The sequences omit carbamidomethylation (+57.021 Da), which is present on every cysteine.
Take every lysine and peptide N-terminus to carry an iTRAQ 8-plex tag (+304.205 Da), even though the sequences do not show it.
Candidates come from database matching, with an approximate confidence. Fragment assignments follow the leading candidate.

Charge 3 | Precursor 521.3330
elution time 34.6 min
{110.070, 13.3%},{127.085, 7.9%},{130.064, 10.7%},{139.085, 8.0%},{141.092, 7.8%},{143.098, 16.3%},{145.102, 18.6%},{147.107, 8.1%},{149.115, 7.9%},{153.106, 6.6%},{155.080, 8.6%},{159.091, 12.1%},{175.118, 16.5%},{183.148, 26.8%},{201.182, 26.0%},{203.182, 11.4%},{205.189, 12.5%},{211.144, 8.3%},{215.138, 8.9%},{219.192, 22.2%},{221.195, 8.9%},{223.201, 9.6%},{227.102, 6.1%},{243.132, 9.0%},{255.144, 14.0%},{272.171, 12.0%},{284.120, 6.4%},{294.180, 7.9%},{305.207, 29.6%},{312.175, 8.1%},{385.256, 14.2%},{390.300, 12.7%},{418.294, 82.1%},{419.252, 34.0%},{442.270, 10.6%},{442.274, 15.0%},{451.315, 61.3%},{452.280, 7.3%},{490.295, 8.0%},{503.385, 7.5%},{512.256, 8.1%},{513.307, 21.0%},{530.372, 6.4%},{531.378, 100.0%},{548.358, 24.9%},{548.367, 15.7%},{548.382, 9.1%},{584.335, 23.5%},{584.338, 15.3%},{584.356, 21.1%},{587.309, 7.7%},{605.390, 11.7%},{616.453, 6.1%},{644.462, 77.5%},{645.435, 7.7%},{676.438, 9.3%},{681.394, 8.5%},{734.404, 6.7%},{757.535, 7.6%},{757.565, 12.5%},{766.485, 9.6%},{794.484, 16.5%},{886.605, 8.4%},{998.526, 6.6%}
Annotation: 451.315 is y1, 548.367 is y2, 605.390 is y3, 418.294 is b1, 531.378 is b2, 644.462 is b3, 390.300 is a1, 503.385 is a2
Best hit: ILLLEAGPK
Certainty: fairly high
PTMs: only the fixed ones | Chemical formula: C59[13C]14H128N16[15N]2O18 | Monoisotopic mass: 1561.0064 Da | Intensity explained: 35% | Bond coverage: 6 of 8 | Protein match: Ubiquinone biosynthesis monooxygenase COQ6, mitochondrial (COQ6, A0ABI8A7X2) | Position in protein: 92-100 | Neutral mass: 1560.977 Da | Residues whose order the peaks leave open: L4-A6

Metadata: The origin of the sample is Felis catus. Experimental condition: time: 7 days post-infection. Proteins were proteolysed with trypsin. The mass spectrometer was TripleTOF 5600.